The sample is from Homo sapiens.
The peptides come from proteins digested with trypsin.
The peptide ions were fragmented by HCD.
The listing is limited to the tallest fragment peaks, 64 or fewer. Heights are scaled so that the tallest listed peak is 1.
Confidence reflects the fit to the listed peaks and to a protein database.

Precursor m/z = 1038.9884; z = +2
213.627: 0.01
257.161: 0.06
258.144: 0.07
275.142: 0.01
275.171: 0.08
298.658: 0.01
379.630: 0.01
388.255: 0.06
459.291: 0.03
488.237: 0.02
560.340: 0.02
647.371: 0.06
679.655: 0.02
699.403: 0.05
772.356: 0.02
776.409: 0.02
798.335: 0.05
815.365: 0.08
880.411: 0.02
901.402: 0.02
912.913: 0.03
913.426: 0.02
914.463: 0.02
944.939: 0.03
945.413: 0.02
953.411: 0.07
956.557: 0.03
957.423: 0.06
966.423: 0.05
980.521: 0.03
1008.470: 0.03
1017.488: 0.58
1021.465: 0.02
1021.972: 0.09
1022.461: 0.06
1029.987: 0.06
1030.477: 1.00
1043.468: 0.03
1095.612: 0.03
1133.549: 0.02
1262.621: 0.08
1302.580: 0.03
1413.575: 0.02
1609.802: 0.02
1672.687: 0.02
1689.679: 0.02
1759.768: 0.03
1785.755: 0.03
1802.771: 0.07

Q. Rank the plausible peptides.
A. (+43.01)-KRGEGEDEVEEESTALQK
Confidence in the match: 99%

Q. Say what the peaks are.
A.
257.161,y2-H2O
258.144,y2-NH3
275.171,y2
388.255,y3
459.291,y4
560.340,y5
647.371,y6
776.409,y7
798.335,b7-NH3
815.365,b7
944.939,y17-NH3^2+
957.423,b17-NH3^2+
1017.488,y9-NH3
1029.987,precursor-H2O^2+
1030.477,precursor-NH3^2+
1043.468,b9
1133.549,y10
1262.621,y11
1413.575,b12-NH3
1672.687,b15-NH3
1785.755,b16-NH3
1802.771,b16

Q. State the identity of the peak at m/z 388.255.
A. m/z 388.255 is labelled y3, which refers to the last 3 residues (LQK), charge 1+.

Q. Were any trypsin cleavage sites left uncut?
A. 2; cleavage was missed after K1 and R2.

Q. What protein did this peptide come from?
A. Remodeling and spacing factor 1 (RSF1, Q96T23), residues 799 to 816.

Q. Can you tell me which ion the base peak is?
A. Ion precursor-NH3^2+ is the peak at m/z 1030.477: the whole peptide after loss of ammonia.